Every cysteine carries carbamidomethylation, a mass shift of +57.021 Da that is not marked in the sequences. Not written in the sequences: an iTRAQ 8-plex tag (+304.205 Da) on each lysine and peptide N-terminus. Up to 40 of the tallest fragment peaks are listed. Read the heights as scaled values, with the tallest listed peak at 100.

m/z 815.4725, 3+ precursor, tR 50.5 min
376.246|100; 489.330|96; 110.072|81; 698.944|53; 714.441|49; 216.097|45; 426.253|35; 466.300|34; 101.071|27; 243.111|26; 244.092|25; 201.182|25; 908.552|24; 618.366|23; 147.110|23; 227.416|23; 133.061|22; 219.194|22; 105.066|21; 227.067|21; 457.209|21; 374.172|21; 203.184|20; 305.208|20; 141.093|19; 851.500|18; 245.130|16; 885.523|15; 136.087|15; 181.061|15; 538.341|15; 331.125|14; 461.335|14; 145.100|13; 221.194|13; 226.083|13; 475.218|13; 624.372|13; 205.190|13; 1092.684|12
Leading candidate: ALPQHLKPFETLLSQN [0.90]
Theoretical neutral mass: 2443.4049 Da | Mass error: -3.8 ppm | Backbone bonds with an ion: 7 of 15 | Specificity: one end was not made by the enzyme | Order not shown by the fragments: P3-Q4, L6-K7, P8-E10, T11-Q15
Fragment ions: 101.071: immonium Q, 110.072: immonium H, 133.061: y1, 216.097: internal SQ, 244.092: y2-NH3, 305.208: whole tag, 331.125: y3-NH3, 374.172: internal PFE, 376.246: b1, 426.253: b5++, 461.335: a2, 475.218: internal PFET, 489.330: b2, 698.944: b7++, 714.441: b4, 851.500: b5, 885.523: b10++, 908.552: internal PQHLK

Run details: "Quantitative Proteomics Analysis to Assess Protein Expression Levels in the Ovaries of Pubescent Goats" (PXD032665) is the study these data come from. The sample material stems from Capra hircus. Sample details: strain: Anhui white goat; material: ovary; itraq mix: prepubertal and pubertal ovaries. Proteins were digested with trypsin. MS/MS acquired on Q Exactive HF.